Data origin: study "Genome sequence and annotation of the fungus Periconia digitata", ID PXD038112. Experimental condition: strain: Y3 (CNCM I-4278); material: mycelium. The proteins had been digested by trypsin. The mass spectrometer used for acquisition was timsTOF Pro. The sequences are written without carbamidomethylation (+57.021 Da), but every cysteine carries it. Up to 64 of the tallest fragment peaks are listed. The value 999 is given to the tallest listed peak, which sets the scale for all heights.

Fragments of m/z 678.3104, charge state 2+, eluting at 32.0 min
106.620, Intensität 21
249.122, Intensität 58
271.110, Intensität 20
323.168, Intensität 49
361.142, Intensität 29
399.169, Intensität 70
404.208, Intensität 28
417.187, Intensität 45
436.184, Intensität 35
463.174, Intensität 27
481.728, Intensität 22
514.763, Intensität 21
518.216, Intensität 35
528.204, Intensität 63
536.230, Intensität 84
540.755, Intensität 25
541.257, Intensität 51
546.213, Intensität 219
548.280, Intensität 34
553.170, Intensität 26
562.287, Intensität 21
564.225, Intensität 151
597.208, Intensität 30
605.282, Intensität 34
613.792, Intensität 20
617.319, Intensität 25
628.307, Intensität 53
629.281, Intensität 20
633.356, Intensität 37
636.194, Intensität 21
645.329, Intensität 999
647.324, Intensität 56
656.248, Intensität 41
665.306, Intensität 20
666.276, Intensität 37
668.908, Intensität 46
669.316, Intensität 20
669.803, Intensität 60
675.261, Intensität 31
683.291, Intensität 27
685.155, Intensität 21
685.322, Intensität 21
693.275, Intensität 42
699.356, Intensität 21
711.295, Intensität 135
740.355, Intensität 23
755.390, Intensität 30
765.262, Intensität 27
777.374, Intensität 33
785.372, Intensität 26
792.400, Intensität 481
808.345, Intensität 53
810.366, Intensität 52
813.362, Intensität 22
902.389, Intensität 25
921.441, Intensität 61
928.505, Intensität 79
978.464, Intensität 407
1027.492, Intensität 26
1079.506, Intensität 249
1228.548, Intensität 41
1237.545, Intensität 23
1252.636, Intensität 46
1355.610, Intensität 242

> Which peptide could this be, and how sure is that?
EFTGEFPPEFR 99%

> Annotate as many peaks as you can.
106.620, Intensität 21 [?]
249.122, Intensität 58 [a2]
271.110, Intensität 20 [?]
323.168, Intensität 49 [y5++]
361.142, Intensität 29 [?]
399.169, Intensität 70 [?]
404.208, Intensität 28 [?]
417.187, Intensität 45 [?]
436.184, Intensität 35 [?]
463.174, Intensität 27 [?]
481.728, Intensität 22 [?]
514.763, Intensität 21 [?]
518.216, Intensität 35 [?]
528.204, Intensität 63 [?]
536.230, Intensität 84 [a5]
540.755, Intensität 25 [?]
541.257, Intensität 51 [?]
546.213, Intensität 219 [b5-H2O]
548.280, Intensität 34 [y4]
553.170, Intensität 26 [?]
562.287, Intensität 21 [?]
564.225, Intensität 151 [b5]
597.208, Intensität 30 [?]
605.282, Intensität 34 [y10-NH3++]
613.792, Intensität 20 [y10++]
617.319, Intensität 25 [?]
628.307, Intensität 53 [y5-NH3]
629.281, Intensität 20 [?]
633.356, Intensität 37 [?]
636.194, Intensität 21 [?]
645.329, Intensität 999 [y5]
647.324, Intensität 56 [?]
656.248, Intensität 41 [?]
665.306, Intensität 20 [?]
666.276, Intensität 37 [?]
668.908, Intensität 46 [?]
669.316, Intensität 20 [prec-H2O++]
669.803, Intensität 60 [prec-NH3++]
675.261, Intensität 31 [?]
683.291, Intensität 27 [?]
685.155, Intensität 21 [?]
685.322, Intensität 21 [?]
693.275, Intensität 42 [?]
699.356, Intensität 21 [?]
711.295, Intensität 135 [b6]
740.355, Intensität 23 [?]
755.390, Intensität 30 [?]
765.262, Intensität 27 [?]
777.374, Intensität 33 [?]
785.372, Intensität 26 [?]
792.400, Intensität 481 [y6]
808.345, Intensität 53 [b7]
810.366, Intensität 52 [?]
813.362, Intensität 22 [?]
902.389, Intensität 25 [?]
921.441, Intensität 61 [y7]
928.505, Intensität 79 [?]
978.464, Intensität 407 [y8]
1027.492, Intensität 26 [?]
1079.506, Intensität 249 [y9]
1228.548, Intensität 41 [?]
1237.545, Intensität 23 [?]
1252.636, Intensität 46 [?]
1355.610, Intensität 242 [prec]

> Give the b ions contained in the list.
b5, b6 and b7.

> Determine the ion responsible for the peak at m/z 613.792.
The ion y10++ gives the peak at m/z 613.792; it corresponds to the last 10 residues (FTGEFPPEFR), charge 2+.

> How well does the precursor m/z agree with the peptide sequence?
Error in ppm: -9.7 (calculated m/z 678.3170).